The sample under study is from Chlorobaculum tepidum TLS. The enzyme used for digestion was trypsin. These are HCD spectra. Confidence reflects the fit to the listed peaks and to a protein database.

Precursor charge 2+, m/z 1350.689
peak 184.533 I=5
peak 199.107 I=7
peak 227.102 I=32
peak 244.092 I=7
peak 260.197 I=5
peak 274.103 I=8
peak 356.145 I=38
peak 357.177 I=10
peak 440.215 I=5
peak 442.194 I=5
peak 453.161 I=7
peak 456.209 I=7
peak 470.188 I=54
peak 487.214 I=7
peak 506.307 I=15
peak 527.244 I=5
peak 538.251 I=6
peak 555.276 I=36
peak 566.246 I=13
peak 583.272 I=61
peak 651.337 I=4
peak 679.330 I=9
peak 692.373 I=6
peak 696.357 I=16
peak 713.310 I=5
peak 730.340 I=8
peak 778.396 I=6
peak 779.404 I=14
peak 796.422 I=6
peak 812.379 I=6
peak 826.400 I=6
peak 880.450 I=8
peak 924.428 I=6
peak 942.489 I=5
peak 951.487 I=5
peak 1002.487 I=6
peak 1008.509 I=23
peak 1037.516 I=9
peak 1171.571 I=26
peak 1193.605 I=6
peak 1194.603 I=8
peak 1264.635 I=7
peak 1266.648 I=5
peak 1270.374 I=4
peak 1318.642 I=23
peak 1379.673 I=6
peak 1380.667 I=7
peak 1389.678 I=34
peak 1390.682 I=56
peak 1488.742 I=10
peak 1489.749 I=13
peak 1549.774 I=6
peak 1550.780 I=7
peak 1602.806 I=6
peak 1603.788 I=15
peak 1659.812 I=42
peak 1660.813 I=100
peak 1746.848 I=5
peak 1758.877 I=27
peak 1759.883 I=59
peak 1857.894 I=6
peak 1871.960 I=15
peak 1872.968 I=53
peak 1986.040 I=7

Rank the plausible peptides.
FVPEENIIVGNVAFYGATSGEAFIR
Chance of being right: 99%

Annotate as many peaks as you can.
int(SGE) at 274.103 | int(PEE) at 356.145 | int(ENI) at 357.177 | int(PEEN) at 470.188 | y4 at 506.307 | int(PEENI) at 583.272 | y6 at 692.373 | int(PEENII) at 696.357 | y7 at 779.404 | b7-NH3 at 812.379 | y8 at 880.450 | b8 at 942.489 | y9 at 951.487 | y10 at 1008.509 | y11 at 1171.571 | b11-H2O at 1194.603 | y12 at 1318.642 | y13 at 1389.678 | y13 isotope at 1390.682 | y14 at 1488.742 | y14 isotope at 1489.749 | y16 at 1659.812 | y17 at 1758.877 | y18 at 1871.960